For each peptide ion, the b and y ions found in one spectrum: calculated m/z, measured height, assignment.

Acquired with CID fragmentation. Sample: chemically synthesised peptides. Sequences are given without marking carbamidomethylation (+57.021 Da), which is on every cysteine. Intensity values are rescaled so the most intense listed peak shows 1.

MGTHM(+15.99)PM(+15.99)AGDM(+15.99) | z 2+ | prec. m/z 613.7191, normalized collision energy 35
  653.227	1.00 y6
  574.211	0.98 b5
  531.196	0.95 b10^2+
  1061.385	0.83 b10
  889.336	0.68 b8
  818.299	0.51 b7
  409.139	0.46 y4
  338.102	0.37 y3
  556.174	0.27 y5
  281.080	0.24 y2
  946.358	0.24 b9
  671.264	0.22 b6
  800.262	0.22 y7
  427.176	0.20 b4
  548.199	0.20 y10^2+
  519.688	0.10 y9^2+
  409.653	0.05 b7^2+
  937.321	0.05 y8
  445.172	0.02 b8^2+
  473.683	0.02 b9^2+

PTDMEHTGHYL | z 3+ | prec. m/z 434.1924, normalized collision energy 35
  428.701	1.00 y7^2+
  503.706	0.75 b9^2+
  551.735	0.33 y9^2+
  602.259	0.28 y10^2+
  585.238	0.27 b10^2+
  494.221	0.23 y8^2+
  295.165	0.20 y2
  489.246	0.18 y4
  356.142	0.15 b6^2+
  590.293	0.11 y5
  364.180	0.09 y6^2+
  199.108	0.05 b2
  295.650	0.05 y5^2+
  314.135	0.05 b3
  574.218	0.05 b5
  406.666	0.04 b7^2+
  727.352	0.02 y6
  132.102	0.01 y1
  445.175	0.01 b4

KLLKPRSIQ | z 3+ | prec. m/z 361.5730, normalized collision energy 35
  355.270	1.00 b3
  477.808	0.30 y8^2+
  468.821	0.17 b8^2+
  147.076	0.10 y1
  347.193	0.10 y3
  421.266	0.10 y7^2+
  728.441	0.10 y6
  242.186	0.05 b2
  412.279	0.05 b7^2+
  600.346	0.05 y5
  364.724	0.03 y6^2+

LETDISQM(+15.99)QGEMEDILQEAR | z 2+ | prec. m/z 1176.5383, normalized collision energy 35
  1290.599	1.00 y11
  1104.535	0.87 y9
  616.341	0.85 y5
  1780.784	0.73 y15
  1379.582	0.67 b12
  844.452	0.62 y7
  973.495	0.53 y8
  1565.693	0.53 y13
  1418.658	0.45 y12
  503.257	0.44 y4
  729.425	0.38 y6
  1055.475	0.33 y18^2+
  1736.735	0.33 b15
  1248.541	0.23 b11
  1693.752	0.23 y14
  1062.477	0.22 b9
  1233.578	0.22 y10
  947.438	0.20 y16^2+
  1849.819	0.20 b16
  1508.624	0.19 b13
  890.896	0.17 y15^2+
  617.293	0.16 y10^2+
  1623.651	0.16 b14
  934.419	0.14 b8
  375.199	0.13 y3
  572.293	0.13 b5
  1977.878	0.12 b17
  787.383	0.11 b7
  459.209	0.08 b4
  1004.951	0.08 y17^2+
  1119.499	0.08 b10
  659.325	0.05 b6
  847.380	0.05 y14^2+
  1893.868	0.05 y16
  783.350	0.03 y13^2+

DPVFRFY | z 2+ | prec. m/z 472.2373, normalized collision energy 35
  312.155	1.00 b3
  632.319	0.98 y4
  414.724	0.60 y6^2+
  485.251	0.40 y3
  182.081	0.35 y1
  213.087	0.33 b2
  459.224	0.30 b4
  731.388	0.23 y5
  329.150	0.21 y2
  366.197	0.19 y5^2+
  381.700	0.14 b6^2+
  615.325	0.12 b5
  762.393	0.12 b6

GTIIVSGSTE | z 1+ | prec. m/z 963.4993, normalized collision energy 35
  715.398	1.00 b8
  579.262	0.79 y6
  484.313	0.77 b5
  816.446	0.72 b9
  480.194	0.57 y5
  571.345	0.56 b6
  628.366	0.56 b7
  692.346	0.41 y7
  385.245	0.31 b4
  805.430	0.10 y8
  393.162	0.07 y4
  336.140	0.02 y3

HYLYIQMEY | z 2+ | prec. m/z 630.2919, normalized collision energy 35
  539.755	1.00 b8^2+
  818.420	0.41 b6
  1078.503	0.40 b8
  690.361	0.26 b5
  949.460	0.25 b7
  475.234	0.23 b7^2+
  570.223	0.16 y4
  442.164	0.15 y3
  577.277	0.10 b4
  311.124	0.07 y2
  182.081	0.06 y1
  846.370	0.06 y6
  409.713	0.05 b6^2+
  683.307	0.05 y5
  414.214	0.04 b3
  345.684	0.03 b5^2+

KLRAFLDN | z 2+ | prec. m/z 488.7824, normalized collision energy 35
  422.756	1.00 b7^2+
  365.242	0.16 b6^2+
  729.477	0.16 b6
  848.462	0.13 y7
  844.504	0.10 b7
  616.393	0.09 b5
  735.378	0.06 y6
  469.325	0.05 b4
  398.287	0.04 b3
  248.088	0.03 y2
  424.735	0.03 y7^2+
  361.172	0.02 y3
  308.700	0.01 b5^2+
  579.277	0.01 y5

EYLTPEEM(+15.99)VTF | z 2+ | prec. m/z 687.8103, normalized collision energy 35
  868.376	1.00 y7
  507.245	0.56 b4
  513.238	0.33 y4
  267.134	0.22 y2
  406.197	0.22 b3
  1209.534	0.22 b10
  642.280	0.17 y5
  862.383	0.17 b7
  969.423	0.17 y8
  1108.487	0.17 b9
  293.113	0.06 b2
  1009.418	0.06 b8

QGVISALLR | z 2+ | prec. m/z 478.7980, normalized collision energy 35
  559.356	1.00 y5
  672.440	0.59 y6
  472.324	0.38 y4
  285.156	0.32 b3
  288.203	0.29 y2
  401.287	0.25 y3
  336.724	0.09 y6^2+
  398.240	0.09 b4
  175.119	0.08 y1
  771.509	0.07 y7
  186.087	0.03 b2
  386.258	0.03 y7^2+
  782.477	0.03 b8
  669.393	0.02 b7
  828.530	0.02 y8

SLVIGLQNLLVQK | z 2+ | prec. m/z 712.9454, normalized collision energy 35
  1012.615	1.00 y9
  1051.651	0.51 b10
  563.353	0.50 y10^2+
  374.240	0.48 y3
  487.324	0.47 y4
  1150.719	0.43 b11
  612.887	0.41 y11^2+
  938.567	0.41 b9
  842.509	0.33 y7
  1125.699	0.32 y10
  300.192	0.30 b3
  1278.778	0.22 b12
  955.594	0.20 y8
  275.171	0.19 y2
  413.276	0.17 b4
  583.381	0.17 b6
  470.297	0.11 b5
  600.408	0.11 y5
  825.483	0.09 b8
  357.729	0.03 y6^2+
  1224.767	0.03 y11
  478.300	0.02 y8^2+
  669.429	0.02 y12^2+
  201.123	0.01 b2